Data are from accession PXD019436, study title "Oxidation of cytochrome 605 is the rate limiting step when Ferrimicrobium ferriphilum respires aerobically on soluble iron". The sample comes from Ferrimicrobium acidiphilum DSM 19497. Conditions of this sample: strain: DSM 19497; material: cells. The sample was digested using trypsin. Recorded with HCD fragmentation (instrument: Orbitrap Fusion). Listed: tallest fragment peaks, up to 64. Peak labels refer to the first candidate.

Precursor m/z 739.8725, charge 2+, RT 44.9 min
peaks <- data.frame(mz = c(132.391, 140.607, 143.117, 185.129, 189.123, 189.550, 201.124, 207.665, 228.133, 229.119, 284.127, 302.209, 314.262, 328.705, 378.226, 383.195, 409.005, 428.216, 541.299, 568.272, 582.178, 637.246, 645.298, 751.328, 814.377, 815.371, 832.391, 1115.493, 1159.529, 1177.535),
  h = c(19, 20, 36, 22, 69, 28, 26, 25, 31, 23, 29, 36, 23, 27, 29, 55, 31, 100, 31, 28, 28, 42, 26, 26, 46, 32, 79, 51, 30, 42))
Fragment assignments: 428.216 -> b4 | 189.123 -> y2 | 1177.535 -> b11 | 302.209 -> y3 | 228.133 -> b2 | 541.299 -> b5 | 1159.529 -> b11-H2O
Interpretation: INAEISADTFDLGI
Estimated probability: 90%
Mods: none
Formula: C65H103N15O24
Intensity explained: 31%
Organism: Ferrimicrobium acidiphilum
Residues whose order the peaks leave open: I1-N2, A3-E4, S6-D11, G13-I14